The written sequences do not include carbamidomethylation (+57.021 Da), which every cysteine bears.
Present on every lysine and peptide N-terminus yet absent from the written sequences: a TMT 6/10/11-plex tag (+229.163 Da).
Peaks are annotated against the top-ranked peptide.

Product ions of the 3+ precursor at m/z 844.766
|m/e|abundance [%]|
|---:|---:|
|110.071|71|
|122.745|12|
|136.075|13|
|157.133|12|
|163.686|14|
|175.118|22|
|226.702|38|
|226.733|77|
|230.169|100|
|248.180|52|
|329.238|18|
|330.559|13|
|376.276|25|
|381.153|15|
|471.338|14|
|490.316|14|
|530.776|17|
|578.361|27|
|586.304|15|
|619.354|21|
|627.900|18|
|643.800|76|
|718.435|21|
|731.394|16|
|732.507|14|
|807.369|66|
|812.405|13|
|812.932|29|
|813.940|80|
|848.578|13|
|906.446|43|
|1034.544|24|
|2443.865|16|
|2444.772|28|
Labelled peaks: immonium H at 110.071; immonium Y at 136.075; tag ion at 230.169; y1+ at 376.276; int HQD at 381.153; y2+ at 490.316; b8++ at 586.304; y3+ at 619.354; b9++ at 643.800; y4+ at 718.435; b5+ at 807.369; y12++ at 813.940; b6+ at 906.446; y7+ at 1034.544
Match: YNANDVHQDVLGCVVENK (firm)
Elemental formula: C103[13C]8H176N28[15N]2O35S | Calculated monoisotopic mass: 2531.2844 Da | Share of listed intensity explained: 56% | Backbone bonds with an ion: 9 of 17 | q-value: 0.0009 | Protein match: Ubiquinone biosynthesis monooxygenase COQ6, mitochondrial (COQ6, A0A5S9XFA2) | Protein positions: 152-169 | Taxon: Arabidopsis thaliana | Neutral mass: 2531.276 Da

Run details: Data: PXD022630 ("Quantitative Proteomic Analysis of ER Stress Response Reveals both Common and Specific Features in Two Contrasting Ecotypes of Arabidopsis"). Sample origin: Arabidopsis thaliana. Sample details: material: whole seedlings. Enzyme: trypsin. Fragmentation by HCD; spectra measured on Q Exactive.